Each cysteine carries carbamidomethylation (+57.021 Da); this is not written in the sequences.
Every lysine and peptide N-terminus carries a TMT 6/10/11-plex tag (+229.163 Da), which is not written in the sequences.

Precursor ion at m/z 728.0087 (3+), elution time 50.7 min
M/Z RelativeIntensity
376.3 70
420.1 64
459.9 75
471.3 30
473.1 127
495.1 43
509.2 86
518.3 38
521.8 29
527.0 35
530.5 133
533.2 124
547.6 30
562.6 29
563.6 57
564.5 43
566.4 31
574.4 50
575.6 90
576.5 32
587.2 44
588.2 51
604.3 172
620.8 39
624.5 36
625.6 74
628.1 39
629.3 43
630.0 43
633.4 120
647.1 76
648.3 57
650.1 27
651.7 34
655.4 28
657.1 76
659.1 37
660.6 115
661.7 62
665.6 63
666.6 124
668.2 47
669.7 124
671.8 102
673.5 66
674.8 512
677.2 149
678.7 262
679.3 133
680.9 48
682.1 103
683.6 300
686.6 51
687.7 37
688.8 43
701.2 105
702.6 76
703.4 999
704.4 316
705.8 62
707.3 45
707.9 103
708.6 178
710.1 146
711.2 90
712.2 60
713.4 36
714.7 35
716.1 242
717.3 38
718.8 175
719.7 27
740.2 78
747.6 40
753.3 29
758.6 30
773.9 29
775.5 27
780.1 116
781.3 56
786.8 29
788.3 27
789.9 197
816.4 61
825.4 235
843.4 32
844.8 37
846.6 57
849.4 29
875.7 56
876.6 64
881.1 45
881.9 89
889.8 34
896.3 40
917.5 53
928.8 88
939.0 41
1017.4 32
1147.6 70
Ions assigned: y4 = 533.2 | y5 = 604.3 | y6 = 703.4 | y8 = 917.5 | y10 = 1147.6 | b5 = 849.4 | b8^2+ = 575.6 | b9^2+ = 633.4 | b10^2+ = 683.6 | b12^2+ = 789.9 | b13^2+ = 825.4 | b14^2+ = 881.9 | b10-H2O^2+ = 674.8 | y6 iso1 = 704.4
Suggested sequence: HSNS[Phospho]NSVDDTIVALNMR, about even; else HSNSNS[Phospho]VDDTIVALNMR, less likely; else HS[Phospho]NSNSVDDTIVALNMR, less likely
The fragments leave the site open.
Source protein: Nuclear pore complex protein Nup98-Nup96 (NUP98, P52948); Protein's organism: Homo sapiens

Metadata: Organism: Homo sapiens. Protein digestion was performed with trypsin. Instrument and fragmentation method: Orbitrap Fusion Lumos, CID. The fragment scans are low resolution (about ±0.5 m/z).